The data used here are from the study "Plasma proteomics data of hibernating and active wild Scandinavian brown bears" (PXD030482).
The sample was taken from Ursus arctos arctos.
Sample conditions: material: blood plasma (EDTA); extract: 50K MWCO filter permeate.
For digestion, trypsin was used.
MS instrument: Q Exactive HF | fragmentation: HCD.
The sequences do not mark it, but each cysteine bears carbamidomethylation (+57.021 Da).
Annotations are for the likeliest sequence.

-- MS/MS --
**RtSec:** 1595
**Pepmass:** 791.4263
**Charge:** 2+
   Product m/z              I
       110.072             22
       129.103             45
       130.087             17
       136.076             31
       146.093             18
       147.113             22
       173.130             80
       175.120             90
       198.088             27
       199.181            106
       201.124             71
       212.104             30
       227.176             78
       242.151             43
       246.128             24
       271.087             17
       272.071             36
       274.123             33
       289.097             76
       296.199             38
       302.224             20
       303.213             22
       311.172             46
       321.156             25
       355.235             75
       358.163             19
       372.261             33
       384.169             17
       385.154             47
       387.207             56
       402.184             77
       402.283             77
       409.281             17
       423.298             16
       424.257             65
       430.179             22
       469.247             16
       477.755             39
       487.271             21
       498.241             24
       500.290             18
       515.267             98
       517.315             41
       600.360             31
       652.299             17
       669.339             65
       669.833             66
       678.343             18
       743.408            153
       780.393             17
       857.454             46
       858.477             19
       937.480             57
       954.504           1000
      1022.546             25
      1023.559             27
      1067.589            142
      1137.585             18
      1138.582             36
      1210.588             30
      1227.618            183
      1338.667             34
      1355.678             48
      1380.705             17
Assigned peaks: 175.120 y1 +R, 303.213 y2 +K, 402.283 y3 +V, 517.315 y4 +D, 743.408 y6 +PE, 857.454 y7 +N, 954.504 y8 +P, 477.755 y8^2, 1067.589 y9 +L, 1227.618 y10 +C, 1355.678 y11 +Q, 678.343 y11^2, 227.176 b2 +LL, 355.235 b3 +Q, 515.267 b4 +C, 500.290 y4-17, 937.480 y8-17, 469.247 y8-17^2, 1210.588 y10-17, 669.339 y11-18^2, 669.833 y11-17^2, 498.241 b4-17, 199.181 a2, 487.271 a4, 212.104 int PN, 242.151 int LQ, 246.128 int CL-28, 274.123 int CL, 289.097 int QC, 402.184 int LQC, 652.299 int PNPEDV
Peptide: LLQCLPNPEDVKR (high)
Modified residues: only the fixed ones
Precursor error: +2.3 ppm
Intensity explained: 73%
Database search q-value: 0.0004
Residues the ladder does not order: P8-E9